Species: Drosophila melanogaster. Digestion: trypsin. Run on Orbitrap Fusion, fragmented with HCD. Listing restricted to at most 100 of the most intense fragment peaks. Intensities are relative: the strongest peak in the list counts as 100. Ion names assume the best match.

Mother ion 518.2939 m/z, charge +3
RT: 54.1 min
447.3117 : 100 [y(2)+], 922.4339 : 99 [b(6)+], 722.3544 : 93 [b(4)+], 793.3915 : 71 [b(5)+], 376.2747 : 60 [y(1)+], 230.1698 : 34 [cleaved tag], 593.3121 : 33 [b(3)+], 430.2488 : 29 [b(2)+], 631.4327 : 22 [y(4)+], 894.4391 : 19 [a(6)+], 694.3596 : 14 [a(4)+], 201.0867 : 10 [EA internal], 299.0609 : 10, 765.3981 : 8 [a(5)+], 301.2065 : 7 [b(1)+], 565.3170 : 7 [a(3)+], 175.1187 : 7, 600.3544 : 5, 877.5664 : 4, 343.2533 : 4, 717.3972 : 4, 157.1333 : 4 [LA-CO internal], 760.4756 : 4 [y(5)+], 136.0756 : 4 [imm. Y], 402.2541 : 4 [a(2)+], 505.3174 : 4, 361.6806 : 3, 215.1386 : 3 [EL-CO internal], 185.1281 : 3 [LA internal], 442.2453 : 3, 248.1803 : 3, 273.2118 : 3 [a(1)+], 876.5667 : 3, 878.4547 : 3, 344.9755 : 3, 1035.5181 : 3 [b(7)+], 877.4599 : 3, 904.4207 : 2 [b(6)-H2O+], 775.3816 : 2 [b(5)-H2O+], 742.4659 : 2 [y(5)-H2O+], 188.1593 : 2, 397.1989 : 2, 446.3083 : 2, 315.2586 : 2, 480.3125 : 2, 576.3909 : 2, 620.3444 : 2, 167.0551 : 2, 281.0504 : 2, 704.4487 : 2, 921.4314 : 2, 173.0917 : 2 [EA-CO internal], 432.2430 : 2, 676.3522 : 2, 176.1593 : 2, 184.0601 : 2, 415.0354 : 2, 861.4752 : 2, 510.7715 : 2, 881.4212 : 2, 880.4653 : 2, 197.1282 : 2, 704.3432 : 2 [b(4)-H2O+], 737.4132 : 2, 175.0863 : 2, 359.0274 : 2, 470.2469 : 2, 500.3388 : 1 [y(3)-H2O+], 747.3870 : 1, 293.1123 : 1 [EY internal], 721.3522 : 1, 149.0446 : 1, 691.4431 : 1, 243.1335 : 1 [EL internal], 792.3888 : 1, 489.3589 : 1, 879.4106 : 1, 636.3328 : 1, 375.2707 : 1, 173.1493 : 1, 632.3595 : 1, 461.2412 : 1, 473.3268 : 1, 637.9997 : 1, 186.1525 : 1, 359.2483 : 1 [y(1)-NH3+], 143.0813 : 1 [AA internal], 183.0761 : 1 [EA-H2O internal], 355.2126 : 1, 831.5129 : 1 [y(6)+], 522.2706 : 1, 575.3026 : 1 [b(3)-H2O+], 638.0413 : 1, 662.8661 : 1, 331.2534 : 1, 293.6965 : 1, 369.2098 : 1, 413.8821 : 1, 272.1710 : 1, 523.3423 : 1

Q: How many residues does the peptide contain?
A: 10 residues.

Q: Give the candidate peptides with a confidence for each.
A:
* (tmt)-AEYEAELAAK(tmt), 99%

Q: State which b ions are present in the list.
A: b1, b2, b3, b4, b5, b6 and b7.

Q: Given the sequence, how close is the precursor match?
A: +3.1 ppm, based on a calculated m/z of 518.2923.

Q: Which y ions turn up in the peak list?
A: y1, y2, y4, y5 and y6.

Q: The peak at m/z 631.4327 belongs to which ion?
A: Ion y(4)+ is the peak at m/z 631.4327: the last 4 residues (LAAK), charge 1+.